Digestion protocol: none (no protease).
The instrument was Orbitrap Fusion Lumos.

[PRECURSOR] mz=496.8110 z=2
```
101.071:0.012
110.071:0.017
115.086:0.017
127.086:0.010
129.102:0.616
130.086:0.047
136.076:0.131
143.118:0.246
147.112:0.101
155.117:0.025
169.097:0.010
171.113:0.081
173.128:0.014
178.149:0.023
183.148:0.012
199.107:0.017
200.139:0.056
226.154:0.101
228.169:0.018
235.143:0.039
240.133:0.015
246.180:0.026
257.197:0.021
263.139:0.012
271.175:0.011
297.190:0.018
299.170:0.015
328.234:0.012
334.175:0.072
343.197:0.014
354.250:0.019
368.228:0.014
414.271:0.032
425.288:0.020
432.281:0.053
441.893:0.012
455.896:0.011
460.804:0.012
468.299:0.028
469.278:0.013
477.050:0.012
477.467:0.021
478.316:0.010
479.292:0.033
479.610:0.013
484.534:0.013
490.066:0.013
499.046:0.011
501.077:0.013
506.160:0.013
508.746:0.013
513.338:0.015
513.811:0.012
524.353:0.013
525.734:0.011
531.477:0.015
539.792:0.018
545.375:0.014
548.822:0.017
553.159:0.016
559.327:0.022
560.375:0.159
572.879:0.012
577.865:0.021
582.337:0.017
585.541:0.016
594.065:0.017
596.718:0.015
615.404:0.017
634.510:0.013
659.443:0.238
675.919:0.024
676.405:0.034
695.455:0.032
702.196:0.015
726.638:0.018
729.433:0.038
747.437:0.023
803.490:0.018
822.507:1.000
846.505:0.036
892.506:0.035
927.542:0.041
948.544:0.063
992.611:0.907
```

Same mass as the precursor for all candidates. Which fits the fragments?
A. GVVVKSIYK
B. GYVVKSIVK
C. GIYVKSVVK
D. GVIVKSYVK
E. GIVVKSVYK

Option C, GIYVKSVVK. Ion types: b and y; matched: 3 for A, 5 for B, 11 for C, 5 for D and 5 for E.

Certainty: 99%
Annotated peaks: y1-H2O at 129.10, y1-NH3 at 130.09, imm(Y) at 136.08, a2 at 143.12, y1 at 147.11, b2 at 171.11, y2-H2O at 228.17, int. YV-CO at 235.14, y2 at 246.18, int. YV at 263.14, b3 at 334.18, y4-H2O at 414.27, y4 at 432.28, y8(2+) at 468.30, y5 at 560.38, y6 at 659.44, b7-H2O at 729.43, b7 at 747.44, y7 at 822.51, b8 at 846.51, precursor at 992.61